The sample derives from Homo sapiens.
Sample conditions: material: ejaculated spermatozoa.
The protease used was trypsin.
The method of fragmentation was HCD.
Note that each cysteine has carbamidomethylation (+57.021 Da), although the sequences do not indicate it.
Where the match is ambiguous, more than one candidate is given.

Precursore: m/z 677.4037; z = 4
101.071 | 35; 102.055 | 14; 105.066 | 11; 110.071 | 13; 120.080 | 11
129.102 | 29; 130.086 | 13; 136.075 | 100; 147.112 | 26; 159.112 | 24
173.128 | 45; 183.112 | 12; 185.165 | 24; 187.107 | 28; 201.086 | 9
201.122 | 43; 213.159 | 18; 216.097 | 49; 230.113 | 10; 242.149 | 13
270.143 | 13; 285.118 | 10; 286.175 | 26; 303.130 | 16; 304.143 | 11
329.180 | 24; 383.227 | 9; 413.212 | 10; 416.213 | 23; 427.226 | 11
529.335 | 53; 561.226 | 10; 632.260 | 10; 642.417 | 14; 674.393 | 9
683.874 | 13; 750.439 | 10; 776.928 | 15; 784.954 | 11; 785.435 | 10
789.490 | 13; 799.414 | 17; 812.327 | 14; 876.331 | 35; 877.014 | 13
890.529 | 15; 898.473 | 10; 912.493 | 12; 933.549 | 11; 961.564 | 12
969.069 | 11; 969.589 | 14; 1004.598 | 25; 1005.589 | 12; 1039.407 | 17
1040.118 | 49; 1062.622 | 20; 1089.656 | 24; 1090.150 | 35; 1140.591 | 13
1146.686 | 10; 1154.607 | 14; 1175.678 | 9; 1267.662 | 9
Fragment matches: y1 = 147.112 | y5 = 529.335 | y6 = 642.417 | y7 = 789.490 | y8 = 890.529 | y9 = 961.564 | y10 = 1062.622 | y14(2+) = 784.954 | y16(2+) = 877.014 | y17(2+) = 933.549 | y18(2+) = 969.069 | y19(2+) = 1004.598 | y20(2+) = 1040.118 | b2 = 201.122 | b4 = 416.213 | b21(2+) = 1089.656 | y1-H2O = 129.102 | y1-NH3 = 130.086 | b2-H2O = 183.112 | b3-H2O = 270.143 | a2 = 173.128 | internal-VAA = 242.149 | internal-SSQ-H2O = 285.118 | internal-ITA = 286.175 | internal-SSQ = 303.130 | internal-SQL = 329.180 | internal-LPTA = 383.227 | imm(Q) = 101.071 | imm(H) = 110.071 | imm(F) = 120.080 | b21(2+) M+1 = 1090.150
Candidate: ISSQLVAAALALHQKITATFLPTAIK
Chance of being right: 99%
Close rivals: none
Mods: none
Molecular formula: C125H212N32O34
Monoisotopic mass: 2705.5844 Da
Error: +0.5 ppm
Matched intensity: 53%
Bonds covered: 15 of 25
Source protein: Dynein axonemal heavy chain 17 (DNAH17, Q9UFH2)
Species: Homo sapiens
Observed mass: 2705.586 Da